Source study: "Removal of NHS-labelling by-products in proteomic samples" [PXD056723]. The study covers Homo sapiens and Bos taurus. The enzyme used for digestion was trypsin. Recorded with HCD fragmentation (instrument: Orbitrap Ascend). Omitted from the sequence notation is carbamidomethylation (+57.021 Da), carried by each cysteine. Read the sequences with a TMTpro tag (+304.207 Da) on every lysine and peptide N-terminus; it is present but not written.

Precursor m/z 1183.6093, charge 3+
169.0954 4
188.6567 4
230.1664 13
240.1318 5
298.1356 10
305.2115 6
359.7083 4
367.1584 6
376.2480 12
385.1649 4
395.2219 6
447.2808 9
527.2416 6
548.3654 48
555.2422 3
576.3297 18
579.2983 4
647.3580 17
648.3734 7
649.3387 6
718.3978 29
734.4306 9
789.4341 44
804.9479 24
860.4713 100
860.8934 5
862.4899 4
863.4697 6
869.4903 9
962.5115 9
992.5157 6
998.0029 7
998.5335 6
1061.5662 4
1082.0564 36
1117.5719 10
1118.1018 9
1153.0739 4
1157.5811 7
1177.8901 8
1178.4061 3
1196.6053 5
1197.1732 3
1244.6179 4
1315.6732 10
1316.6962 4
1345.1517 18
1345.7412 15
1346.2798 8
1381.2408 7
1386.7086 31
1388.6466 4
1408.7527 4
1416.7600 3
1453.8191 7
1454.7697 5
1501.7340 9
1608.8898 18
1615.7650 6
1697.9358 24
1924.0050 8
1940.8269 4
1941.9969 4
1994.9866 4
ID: AAEAAAAPAESAAPAAGEEPSKEEGEPK
Certainty: 99%
Theoretical neutral mass: 3547.8464 Da; Precursor mass error: -11.3 ppm; Matched intensity: 70%; Bond coverage: 19 of 27; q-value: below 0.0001; Protein: Brain acid soluble protein 1 (BASP1, P80723); Taxon: Homo sapiens; Measured neutral mass: 3547.806 Da
Identified fragments: int(AP) at 169.0954, int(AAP) at 240.1318, int(PAE) at 298.1356, tag ion at 305.2115, b1 at 376.2480, int(PAES) at 385.1649, b2 at 447.2808, int(PAESAA) at 527.2416, y2 at 548.3654, b3 at 576.3297, b4 at 647.3580, b5 at 718.3978, y4 at 734.4306, b6 at 789.4341, y9²⁺ at 804.9479, b7 at 860.4713, y5 at 863.4697, y10²⁺ at 869.4903, y12²⁺ at 962.5115, y6 at 992.5157, y13²⁺ at 998.0029, y15²⁺ at 1082.0564, y16²⁺ at 1117.5719, b10 at 1157.5811, y18²⁺ at 1196.6053, b11 at 1244.6179, b12 at 1315.6732, b13 at 1386.7086, y9 at 1608.8898, y12 at 1924.0050